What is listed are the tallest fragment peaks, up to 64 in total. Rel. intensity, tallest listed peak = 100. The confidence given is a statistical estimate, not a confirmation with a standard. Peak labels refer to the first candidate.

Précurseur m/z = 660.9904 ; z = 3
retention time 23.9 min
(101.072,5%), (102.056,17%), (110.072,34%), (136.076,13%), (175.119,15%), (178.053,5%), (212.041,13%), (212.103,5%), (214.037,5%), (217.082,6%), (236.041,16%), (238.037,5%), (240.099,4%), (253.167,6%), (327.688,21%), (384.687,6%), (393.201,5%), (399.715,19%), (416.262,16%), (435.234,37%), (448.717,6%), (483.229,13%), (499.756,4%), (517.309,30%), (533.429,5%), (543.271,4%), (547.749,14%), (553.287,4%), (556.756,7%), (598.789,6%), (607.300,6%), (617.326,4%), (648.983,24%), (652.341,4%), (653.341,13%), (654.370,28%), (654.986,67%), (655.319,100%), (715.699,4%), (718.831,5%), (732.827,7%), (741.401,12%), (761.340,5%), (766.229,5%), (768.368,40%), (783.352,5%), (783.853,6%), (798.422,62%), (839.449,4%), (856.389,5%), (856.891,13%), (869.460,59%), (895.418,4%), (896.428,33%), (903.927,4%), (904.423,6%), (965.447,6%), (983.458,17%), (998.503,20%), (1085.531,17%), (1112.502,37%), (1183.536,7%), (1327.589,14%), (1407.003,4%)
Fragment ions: y1+ 175.119; y3+ 416.262; y4+ 517.309; y5+ 654.370; y5++ 327.688; y6+ 741.401; y7+ 798.422; y7++ 399.715; y8+ 869.460; y8++ 435.234; y9+ 998.503; y9++ 499.756; y10+ 1085.531; y10++ 543.271; y11++ 607.300; y15++ 856.389; b5+ 653.341; b6+ 768.368; b6++ 384.687; b7+ 896.428; b7++ 448.717; b8+ 983.458; b9+ 1112.502; b9++ 556.756; b10+ 1183.536; b12+ 1327.589; b13++ 732.827; b14++ 783.352; b16++ 903.927; y11-NH3++ 598.789; b2-NH3+ 253.167; b8-H2O+ 965.447; b8-H2O++ 483.229; b9-H2O++ 547.749; b16-NH3++ 895.418; precursor-H2O+++ 654.986; precursor-NH3+++ 655.319; int(SE) 217.082; immonium Q 101.072; immonium E 102.056; immonium H 110.072; immonium Y 136.076; b14++ M+1 783.853; b16++ M+1 904.423
Likeliest peptide: LRGYYN(deam)QSEAGSHTLQR (confidence 99%)
Modifications: deamidation on N6
Chemical formula: C84H129N27O29
Bond coverage: 12 of 16
Precursor neutral mass: 1979.949 Da
Residues whose order the peaks leave open: L1-R2, G3-Y5, L15-Q16

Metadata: Organism of origin: Homo sapiens. Recorded for this sample: strain: U2OS; material: cells; method: Q Exactive HF; fraction: F3. Frag. method: HCD.